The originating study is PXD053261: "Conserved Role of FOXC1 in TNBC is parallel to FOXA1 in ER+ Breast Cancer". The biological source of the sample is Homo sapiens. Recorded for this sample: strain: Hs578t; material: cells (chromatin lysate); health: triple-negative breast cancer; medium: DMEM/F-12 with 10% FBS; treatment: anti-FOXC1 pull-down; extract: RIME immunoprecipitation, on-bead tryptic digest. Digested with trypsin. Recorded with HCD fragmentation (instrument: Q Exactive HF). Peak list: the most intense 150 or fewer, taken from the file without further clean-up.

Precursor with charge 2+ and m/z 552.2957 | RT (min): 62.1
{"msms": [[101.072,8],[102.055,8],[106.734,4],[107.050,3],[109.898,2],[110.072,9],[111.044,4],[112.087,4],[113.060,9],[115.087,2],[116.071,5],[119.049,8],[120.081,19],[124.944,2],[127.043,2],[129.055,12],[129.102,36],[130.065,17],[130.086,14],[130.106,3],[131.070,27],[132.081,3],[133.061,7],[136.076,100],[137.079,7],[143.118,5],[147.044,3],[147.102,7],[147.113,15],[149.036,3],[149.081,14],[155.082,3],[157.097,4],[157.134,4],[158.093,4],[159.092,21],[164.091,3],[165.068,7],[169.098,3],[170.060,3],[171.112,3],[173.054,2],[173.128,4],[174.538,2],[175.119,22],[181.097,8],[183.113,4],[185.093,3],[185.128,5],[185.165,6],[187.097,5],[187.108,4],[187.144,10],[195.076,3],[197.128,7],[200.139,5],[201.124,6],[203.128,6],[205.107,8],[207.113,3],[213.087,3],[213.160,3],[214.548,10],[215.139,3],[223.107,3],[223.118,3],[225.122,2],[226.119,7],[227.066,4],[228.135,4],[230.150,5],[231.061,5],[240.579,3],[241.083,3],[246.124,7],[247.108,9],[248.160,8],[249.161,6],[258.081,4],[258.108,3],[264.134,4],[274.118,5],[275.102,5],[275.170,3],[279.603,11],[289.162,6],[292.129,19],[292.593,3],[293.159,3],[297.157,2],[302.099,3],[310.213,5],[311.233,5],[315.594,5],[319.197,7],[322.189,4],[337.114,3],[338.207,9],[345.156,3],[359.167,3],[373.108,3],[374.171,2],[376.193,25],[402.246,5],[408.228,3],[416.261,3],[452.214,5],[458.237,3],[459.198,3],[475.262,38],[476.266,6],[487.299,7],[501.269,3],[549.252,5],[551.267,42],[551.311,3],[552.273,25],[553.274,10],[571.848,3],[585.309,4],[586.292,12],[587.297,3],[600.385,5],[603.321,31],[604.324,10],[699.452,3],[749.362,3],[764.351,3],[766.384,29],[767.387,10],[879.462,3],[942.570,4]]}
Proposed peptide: [Gln->pyro-Glu]-QLLYWELR 80%; or another sequence or form 20%
Measured neutral mass: 1102.577 Da
Matched peaks: immonium Y at 136.076; y4 at 603.321; y5 at 766.384; y1 at 175.119; immonium W at 159.092; y4-17 at 586.292; y4 M+1 at 604.324; y5 M+1 at 767.387; b3 at 338.207; immonium E at 102.055; immonium Q at 101.072; a2 at 197.128; immonium Y M+1 at 137.079; a3 at 310.213; immonium R-17 at 112.087; y4-18 at 585.309; y1-17 at 158.093; b4 at 501.269; y4-17 M+1 at 587.297; y4-18^2 at 293.159; y5-17 at 749.362; b2-18 at 207.113; y6 at 879.462; b2 at 225.122